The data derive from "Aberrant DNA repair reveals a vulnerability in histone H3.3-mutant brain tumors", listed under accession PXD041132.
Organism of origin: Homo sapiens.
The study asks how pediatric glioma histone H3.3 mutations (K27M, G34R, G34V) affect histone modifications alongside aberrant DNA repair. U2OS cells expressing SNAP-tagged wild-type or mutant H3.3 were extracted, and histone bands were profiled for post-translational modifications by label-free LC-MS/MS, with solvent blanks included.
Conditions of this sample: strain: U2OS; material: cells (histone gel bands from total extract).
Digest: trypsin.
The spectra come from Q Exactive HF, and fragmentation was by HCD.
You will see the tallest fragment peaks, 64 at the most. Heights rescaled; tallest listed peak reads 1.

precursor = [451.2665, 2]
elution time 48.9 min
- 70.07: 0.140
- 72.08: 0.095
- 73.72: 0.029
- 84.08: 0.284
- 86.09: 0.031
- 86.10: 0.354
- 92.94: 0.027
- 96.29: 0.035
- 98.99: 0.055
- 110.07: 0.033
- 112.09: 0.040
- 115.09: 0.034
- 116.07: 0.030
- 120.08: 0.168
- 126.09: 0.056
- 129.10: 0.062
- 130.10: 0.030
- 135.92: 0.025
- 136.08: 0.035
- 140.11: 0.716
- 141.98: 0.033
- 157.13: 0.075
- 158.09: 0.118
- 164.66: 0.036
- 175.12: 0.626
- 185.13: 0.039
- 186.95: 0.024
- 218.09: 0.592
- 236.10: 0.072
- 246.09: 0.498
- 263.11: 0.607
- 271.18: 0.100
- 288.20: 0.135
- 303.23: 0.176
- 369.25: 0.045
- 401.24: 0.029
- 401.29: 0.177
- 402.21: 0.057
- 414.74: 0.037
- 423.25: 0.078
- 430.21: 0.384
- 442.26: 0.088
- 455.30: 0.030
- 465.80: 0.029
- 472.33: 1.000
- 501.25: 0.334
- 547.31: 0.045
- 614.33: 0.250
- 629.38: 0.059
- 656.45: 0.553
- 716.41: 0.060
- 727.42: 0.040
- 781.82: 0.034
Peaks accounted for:
y1 +R 175.12
y2 +L 288.20
y3 +K(prop) 472.33
b4 430.21
b5 +K(prop) 614.33
b6 +L 727.42
y1-NH3 158.09
y2-NH3 271.18
y3-NH3 455.30
a4 402.21
parent-H2O²⁺ 442.26
imm(L/I) 86.10
imm(R-NH3) 112.09
Candidate: SGREK(prop)LR
Chance of being right: 0.65
Runners-up: SERQLLR (confidence 0.20)
The fragments do not clearly separate these candidates.
Precursor neutral mass: 900.518 Da